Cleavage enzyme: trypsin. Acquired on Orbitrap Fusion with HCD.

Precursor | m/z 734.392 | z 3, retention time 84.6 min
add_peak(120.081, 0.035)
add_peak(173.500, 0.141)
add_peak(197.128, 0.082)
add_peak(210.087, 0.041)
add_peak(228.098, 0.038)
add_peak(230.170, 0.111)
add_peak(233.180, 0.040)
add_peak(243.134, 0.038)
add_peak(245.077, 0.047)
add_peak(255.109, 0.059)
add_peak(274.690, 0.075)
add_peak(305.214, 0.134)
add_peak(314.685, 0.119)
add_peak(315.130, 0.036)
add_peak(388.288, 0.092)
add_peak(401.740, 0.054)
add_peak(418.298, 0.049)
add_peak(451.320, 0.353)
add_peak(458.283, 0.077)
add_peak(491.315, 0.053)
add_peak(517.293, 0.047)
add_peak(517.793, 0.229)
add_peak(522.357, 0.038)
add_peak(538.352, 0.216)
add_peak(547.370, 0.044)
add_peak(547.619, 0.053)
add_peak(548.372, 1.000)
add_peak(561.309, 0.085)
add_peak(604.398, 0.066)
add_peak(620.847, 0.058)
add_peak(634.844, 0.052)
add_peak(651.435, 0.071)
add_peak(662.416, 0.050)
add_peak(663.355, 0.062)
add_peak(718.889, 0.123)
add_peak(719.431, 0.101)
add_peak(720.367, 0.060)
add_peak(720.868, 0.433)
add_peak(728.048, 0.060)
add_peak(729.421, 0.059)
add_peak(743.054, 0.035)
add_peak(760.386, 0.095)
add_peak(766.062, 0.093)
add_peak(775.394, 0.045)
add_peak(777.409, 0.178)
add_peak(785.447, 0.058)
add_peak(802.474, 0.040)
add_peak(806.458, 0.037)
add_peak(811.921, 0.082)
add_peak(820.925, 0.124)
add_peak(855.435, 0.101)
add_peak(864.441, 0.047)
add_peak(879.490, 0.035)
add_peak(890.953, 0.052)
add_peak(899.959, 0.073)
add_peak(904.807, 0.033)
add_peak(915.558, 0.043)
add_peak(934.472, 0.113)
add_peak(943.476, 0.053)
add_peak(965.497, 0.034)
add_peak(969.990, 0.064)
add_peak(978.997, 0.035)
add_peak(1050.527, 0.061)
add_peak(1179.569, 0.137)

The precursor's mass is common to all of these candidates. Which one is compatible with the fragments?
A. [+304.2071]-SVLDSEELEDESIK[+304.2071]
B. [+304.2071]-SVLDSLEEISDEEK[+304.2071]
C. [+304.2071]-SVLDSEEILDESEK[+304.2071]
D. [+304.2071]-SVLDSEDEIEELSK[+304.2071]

Option D, [+304.2071]-SVLDSEDEIEELSK[+304.2071]. b and y ions matched: 6 for A, 5 for B, 5 for C and 9 for D.

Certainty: 0.99
Labelled peaks:
m/z 451.320: y1
m/z 538.352: y2
m/z 1179.569: b8
m/z 305.214: whole tag
m/z 719.431: b4
m/z 651.435: y3
m/z 604.398: b3
m/z 1050.527: b7
m/z 491.315: b2
m/z 806.458: b5